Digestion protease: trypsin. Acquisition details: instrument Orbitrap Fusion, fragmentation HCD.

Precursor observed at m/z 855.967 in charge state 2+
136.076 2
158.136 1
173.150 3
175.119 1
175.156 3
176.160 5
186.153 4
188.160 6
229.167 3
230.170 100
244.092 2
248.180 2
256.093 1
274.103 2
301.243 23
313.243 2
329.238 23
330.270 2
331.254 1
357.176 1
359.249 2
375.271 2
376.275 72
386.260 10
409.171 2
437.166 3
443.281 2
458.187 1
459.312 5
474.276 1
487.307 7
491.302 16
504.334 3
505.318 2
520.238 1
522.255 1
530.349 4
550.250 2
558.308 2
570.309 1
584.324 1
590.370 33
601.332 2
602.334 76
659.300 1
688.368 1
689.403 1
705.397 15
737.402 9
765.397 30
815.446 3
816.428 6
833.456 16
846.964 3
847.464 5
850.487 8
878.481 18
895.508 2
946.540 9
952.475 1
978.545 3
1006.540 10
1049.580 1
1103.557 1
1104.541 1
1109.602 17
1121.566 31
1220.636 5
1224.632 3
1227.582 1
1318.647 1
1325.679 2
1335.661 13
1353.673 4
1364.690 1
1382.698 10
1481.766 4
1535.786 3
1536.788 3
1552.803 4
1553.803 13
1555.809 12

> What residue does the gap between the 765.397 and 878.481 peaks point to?
The two peaks differ by 113.084; this matches leucine or isoleucine (L/I), residue mass 113.084.

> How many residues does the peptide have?
Residue count: 11.

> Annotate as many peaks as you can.
y1 +K(+229.16) 376.275; y2 +D 491.302; y3 +V 590.370; y4 +D 705.397; y5 +Q 833.456; y6 +I 946.540; y7 +Y 1109.602; y8 +D 1224.632; y9 +T 1325.679; y10 +G 1382.698; b1 +(+229.16)-V 329.238; b2 +G 386.260; b3 +T 487.307; b4 +D 602.334; b5 +Y 765.397; b6 +I 878.481; b7 +Q 1006.540; b8 +D 1121.566; b9 +V 1220.636; b10 +D 1335.661; y1-17 359.249; y2-17 474.276; y4-17 688.368; y5-18 815.446; y5-17 816.428; y10-18 1364.690; b4-18 584.324; b8-18 1103.557; b8-17 1104.541; b10-17 1318.647; a1 301.243; a3 459.312; a5 737.402; a6 850.487; a7 978.545; prec-18^2 846.964; prec-17^2 847.464; int(QD) 244.092; int(GTD-18) 256.093; int(GTD) 274.103; int(IQD) 357.176; int(GTDY) 437.166; int(QDVD) 458.187; int(DYIQ) 520.238; immonium Y 136.076; tag ion 230.170

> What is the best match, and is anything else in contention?
(+229.16)-VGTDYIQDVDK(+229.16)
Estimated confidence: 99%

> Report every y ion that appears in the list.
y1, y2, y3, y4, y5, y6, y7, y8, y9 and y10.

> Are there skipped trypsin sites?
Count: 0.